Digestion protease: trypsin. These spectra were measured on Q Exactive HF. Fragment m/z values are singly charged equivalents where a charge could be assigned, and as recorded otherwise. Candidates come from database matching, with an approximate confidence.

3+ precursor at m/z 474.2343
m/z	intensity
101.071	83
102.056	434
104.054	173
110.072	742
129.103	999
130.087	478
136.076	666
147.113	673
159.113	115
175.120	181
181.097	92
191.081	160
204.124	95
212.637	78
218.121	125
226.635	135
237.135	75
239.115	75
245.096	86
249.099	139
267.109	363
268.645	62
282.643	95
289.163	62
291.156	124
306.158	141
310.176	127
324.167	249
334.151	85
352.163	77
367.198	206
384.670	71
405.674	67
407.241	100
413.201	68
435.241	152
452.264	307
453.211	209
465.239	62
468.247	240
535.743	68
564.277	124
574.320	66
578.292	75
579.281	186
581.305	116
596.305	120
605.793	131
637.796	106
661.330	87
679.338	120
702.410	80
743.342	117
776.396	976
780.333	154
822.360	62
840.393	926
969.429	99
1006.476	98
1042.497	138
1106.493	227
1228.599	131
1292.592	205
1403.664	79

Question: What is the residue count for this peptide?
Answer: A total of 12 residues.

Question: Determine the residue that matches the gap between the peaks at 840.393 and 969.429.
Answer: A gap of 129.036 fits glutamate (E), residue mass 129.043.

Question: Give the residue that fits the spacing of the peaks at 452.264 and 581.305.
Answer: Gap: 129.041 | Match: glutamate (E) | Residue mass: 129.043

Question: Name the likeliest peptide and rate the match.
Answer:
  KSVHEPM[Oxidation]QTGYK (confidence 0.99)

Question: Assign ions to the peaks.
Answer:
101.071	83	imm Q
102.056	434	imm E
104.054	173	imm M
110.072	742	imm H
129.103	999	y1-H2O
130.087	478	y1-NH3
136.076	666	imm Y
147.113	673	y1
159.113	115	?
175.120	181	?
181.097	92	?
191.081	160	?
204.124	95	?
212.637	78	?
218.121	125	b4-NH3++
226.635	135	b4++
237.135	75	internal VH
239.115	75	internal HE-CO
245.096	86	internal PM[Oxidation]
249.099	139	internal HE-H2O
267.109	363	internal HE
268.645	62	?
282.643	95	b5-NH3++
289.163	62	?
291.156	124	b5++
306.158	141	internal SVH-H2O
310.176	127	y2
324.167	249	internal SVH
334.151	85	?
352.163	77	?
367.198	206	y3
384.670	71	?
405.674	67	?
407.241	100	?
413.201	68	b7++
435.241	152	b4-NH3
452.264	307	b4
453.211	209	internal SVHE
465.239	62	?
468.247	240	y4
535.743	68	?
564.277	124	b5-NH3
574.320	66	?
578.292	75	y5-H2O
579.281	186	y5-NH3
581.305	116	b5
596.305	120	y5
605.793	131	?
637.796	106	b11++
661.330	87	b6-NH3
679.338	120	y6-CH4SO
702.410	80	?
743.342	117	y6
776.396	976	y7-CH4SO
780.333	154	?
822.360	62	?
840.393	926	y7
969.429	99	y8
1006.476	98	?
1042.497	138	y9-CH4SO
1106.493	227	y9
1228.599	131	y11-CH4SO
1292.592	205	y11
1403.664	79	?